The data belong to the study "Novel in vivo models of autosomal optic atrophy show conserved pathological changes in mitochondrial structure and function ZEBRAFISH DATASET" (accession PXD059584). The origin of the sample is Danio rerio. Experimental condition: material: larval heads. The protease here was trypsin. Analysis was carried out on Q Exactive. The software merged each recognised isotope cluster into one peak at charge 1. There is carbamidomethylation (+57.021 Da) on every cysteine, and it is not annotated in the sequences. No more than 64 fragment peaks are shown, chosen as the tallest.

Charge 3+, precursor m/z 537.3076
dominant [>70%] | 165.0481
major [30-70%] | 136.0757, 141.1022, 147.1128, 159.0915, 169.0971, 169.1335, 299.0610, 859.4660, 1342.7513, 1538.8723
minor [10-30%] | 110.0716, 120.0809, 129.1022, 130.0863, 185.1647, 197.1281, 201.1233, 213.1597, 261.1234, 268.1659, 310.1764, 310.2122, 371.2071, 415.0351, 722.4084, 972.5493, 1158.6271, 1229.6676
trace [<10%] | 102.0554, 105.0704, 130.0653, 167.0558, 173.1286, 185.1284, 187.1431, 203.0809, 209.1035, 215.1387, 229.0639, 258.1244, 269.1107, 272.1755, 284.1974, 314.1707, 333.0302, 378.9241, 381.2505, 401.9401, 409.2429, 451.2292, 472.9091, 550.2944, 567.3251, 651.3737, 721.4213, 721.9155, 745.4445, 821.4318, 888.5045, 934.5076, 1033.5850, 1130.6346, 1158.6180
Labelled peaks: 102.0554 E immonium | 110.0716 H immonium | 129.1022 y1-H2O | 130.0863 y1-NH3 | 136.0757 Y immonium | 141.1022 a2 | 147.1128 y1 | 159.0915 W immonium | 169.0971 b2 | 169.1335 internal-PV-CO | 185.1284 internal-LA | 185.1647 internal-VL-CO | 197.1281 internal-PV | 209.1035 internal-HA | 213.1597 internal-VL | 258.1244 internal-AW | 268.1659 b3 | 284.1974 internal-VLA | 310.1764 y2 | 310.2122 internal-PVL | 314.1707 internal-ALE | 371.2071 internal-LAW | 381.2505 b4 | 409.2429 y3 | 451.2292 internal-HALE | 567.3251 internal-PVLAW | 651.3737 y5 | 722.4084 y6 | 859.4660 y7 | 888.5045 b8 | 972.5493 y8 | 1158.6271 y9 | 1229.6676 y10 | 1342.7513 y11 | 1538.8723 y13
ID: APVLAWIHALEVYK, 0.99
Molecular formula: C79H120N18O18
Calculated monoisotopic mass: 1608.9028 Da
Precursor mass error: -1.1 ppm
Protein: Uncharacterized protein LOC619255 precursor (cndp1, A0A8M1P6T9)
Protein positions: 151-164
Organism: Danio rerio
Precursor neutral mass: 1608.901 Da
Order not shown by the fragments: L10-E11